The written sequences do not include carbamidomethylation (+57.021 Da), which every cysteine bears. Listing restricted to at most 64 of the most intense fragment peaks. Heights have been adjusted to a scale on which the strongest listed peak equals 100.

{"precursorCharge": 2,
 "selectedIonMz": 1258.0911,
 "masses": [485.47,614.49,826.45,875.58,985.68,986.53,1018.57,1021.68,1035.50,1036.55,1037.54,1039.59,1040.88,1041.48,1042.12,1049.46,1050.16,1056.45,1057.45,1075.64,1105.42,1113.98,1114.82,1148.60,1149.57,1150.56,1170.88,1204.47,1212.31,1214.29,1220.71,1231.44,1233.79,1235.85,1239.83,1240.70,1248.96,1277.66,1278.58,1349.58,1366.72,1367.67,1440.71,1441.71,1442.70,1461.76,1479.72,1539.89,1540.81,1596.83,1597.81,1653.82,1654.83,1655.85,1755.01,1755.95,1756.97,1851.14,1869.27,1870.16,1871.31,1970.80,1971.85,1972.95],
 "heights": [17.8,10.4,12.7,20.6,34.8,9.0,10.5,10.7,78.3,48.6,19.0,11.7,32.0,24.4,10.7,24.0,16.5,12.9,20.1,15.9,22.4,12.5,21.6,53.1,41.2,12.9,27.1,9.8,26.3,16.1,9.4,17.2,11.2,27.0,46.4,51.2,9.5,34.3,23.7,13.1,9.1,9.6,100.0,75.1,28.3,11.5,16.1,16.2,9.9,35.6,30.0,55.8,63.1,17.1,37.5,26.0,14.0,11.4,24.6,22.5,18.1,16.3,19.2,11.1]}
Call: SSLEQTNTGGVYEICCTEKPLK with an M+1 precursor
Estimated probability: 0.70
Other candidates: SSLEQTN[Deamidated]TGGVYEICCTEKPLK (prob. 0.10)
The extra dalton could be deamidation or an isotope peak.
Peaks accounted for (top candidate): y_4 = 485.47 | y_5 = 614.49 | y_7 = 875.58 | y_17++ = 985.68 | y_8-NH3 = 1018.57 | y_8 = 1035.50 | y_8 isotope = 1036.55 | y_18++ = 1049.46 | b_11-H2O = 1056.45 | b_11-NH3 = 1057.45 | y_19++ = 1113.98 | y_9 = 1148.60 | y_9 isotope = 1149.57 | y_20++ = 1170.88 | y_21++ = 1214.29 | y_10 = 1277.66 | y_10 isotope = 1278.58 | b_13-NH3 = 1349.58 | b_13 = 1366.72 | b_13 isotope = 1367.67 | y_11 = 1440.71 | y_11 isotope = 1441.71 | b_14-H2O = 1461.76 | b_14 = 1479.72 | y_12 = 1539.89 | y_12 isotope = 1540.81 | y_13 = 1596.83 | y_13 isotope = 1597.81 | y_14 = 1653.82 | y_14 isotope = 1654.83 | y_15 = 1755.01 | y_15 isotope = 1755.95

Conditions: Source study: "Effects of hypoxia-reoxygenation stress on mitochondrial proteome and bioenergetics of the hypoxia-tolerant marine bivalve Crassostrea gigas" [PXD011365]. Organism of origin: Magallana gigas. Sample details: material: gill mitochondria; extract: phosphoprotein-enriched mitochondrial proteins. Cleavage enzyme: trypsin. The fragment scans are low resolution (about ±0.5 m/z).